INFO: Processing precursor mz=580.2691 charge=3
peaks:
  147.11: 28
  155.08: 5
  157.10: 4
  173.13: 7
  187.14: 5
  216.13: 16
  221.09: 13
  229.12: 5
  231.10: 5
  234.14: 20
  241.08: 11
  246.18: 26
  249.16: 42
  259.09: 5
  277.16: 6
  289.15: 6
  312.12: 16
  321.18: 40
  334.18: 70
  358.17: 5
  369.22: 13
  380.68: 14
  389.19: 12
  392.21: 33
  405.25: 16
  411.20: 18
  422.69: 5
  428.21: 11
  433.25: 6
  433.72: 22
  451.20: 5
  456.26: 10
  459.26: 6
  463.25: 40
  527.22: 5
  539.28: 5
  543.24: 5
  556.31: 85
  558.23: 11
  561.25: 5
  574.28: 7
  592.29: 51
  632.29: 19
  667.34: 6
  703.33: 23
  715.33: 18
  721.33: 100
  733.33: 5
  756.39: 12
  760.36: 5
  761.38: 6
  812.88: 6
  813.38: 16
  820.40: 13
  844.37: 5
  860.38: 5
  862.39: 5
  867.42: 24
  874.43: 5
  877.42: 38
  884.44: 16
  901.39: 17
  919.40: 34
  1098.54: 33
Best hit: SKTDEATEGVEEAASSK
ID confidence: almost certain
Other contenders: none close
Mods: none
Molecular formula: C69H115N19O33
Precursor mass error: -2.9 ppm
Backbone bonds with an ion: 13 of 16
Measured neutral mass: 1737.785 Da
Peak annotations: y1 147.11, int(GV) 157.10, b2 216.13, int(VE) 229.12, int(TE) 231.10, y2 234.14, int(EE-H2O) 241.08, int(EE) 259.09, y3 321.18, b7-H2O^2 358.17, y4 392.21, b8-H2O^2 422.69, b9-H2O^2 451.20, y5 463.25, b5-H2O 543.24, b5 561.25, y6 592.29, b6 632.29, y7-H2O 703.33, b7-H2O 715.33, y7 721.33, b7 733.33, y8 820.40, b8-H2O 844.37, b8 862.39, y9 877.42, b9-H2O 901.39, b9 919.40
Probable second peptide in the scan: YIQAEPPTNK, charge 2, m/z 580.80; its peaks: b2 277.16, y4 459.26, y5 556.31, y7 756.39, y8 884.44

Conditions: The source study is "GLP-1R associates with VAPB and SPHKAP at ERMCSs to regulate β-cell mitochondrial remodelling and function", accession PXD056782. Source organism: Rattus norvegicus. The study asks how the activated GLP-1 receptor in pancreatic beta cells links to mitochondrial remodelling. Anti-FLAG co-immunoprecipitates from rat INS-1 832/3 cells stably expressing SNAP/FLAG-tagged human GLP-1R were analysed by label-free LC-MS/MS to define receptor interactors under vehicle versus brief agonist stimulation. The sample: material: beta cell line (insulinoma cells); extract: anti-FLAG co-immunoprecipitate, on-bead tryptic digest. enzyme=trypsin. Acquisition: HCD on Q Exactive.